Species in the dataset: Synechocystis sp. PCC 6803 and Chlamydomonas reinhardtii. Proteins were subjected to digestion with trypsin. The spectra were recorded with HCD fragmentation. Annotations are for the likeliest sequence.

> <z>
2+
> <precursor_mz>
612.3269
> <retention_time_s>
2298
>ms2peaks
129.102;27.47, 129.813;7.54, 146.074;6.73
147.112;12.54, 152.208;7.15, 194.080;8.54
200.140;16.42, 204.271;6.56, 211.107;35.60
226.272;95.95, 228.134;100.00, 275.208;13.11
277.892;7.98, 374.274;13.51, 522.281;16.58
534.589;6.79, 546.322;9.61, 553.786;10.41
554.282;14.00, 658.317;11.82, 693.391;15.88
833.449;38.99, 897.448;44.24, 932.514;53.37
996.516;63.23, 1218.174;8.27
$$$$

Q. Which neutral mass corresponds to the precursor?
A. Subtract 1.00728 from the m/z and multiply the result by 2: 1222.639 Da.

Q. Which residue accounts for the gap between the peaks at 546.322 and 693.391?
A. The observed gap, 147.069, agrees with the residue mass of phenylalanine (F), 147.068.

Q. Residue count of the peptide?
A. 11 amino acid residues.

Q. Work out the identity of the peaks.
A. {"129.102": "y1-H2O", "147.112": "y1", "200.140": "a2", "211.107": "b2-NH3", "228.134": "b2", "275.208": "y2", "374.274": "y3", "546.322": "y5", "553.786": "y10-H2O++", "554.282": "y10-NH3++", "693.391": "y6", "833.449": "y8-CH4SO", "897.448": "y8", "932.514": "y9-CH4SO", "996.516": "y9"}

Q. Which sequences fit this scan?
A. VQVGM(+15.99)FGDVKK
Conf.: secure

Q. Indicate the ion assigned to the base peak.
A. Assignment for m/z 228.134: b2, i.e. the first 2 residues (VQ), charge 1+.

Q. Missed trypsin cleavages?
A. The number of missed sites is 1: after K10.

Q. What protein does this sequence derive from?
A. Uncharacterized protein (CHLRE_01g004450v5, A0A2K3E4Y0, Chlamydomonas reinhardtii), residues 91 to 101.

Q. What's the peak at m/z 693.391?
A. The ion y6 gives the peak at m/z 693.391; it corresponds to the last 6 residues (FGDVKK), charge 1+.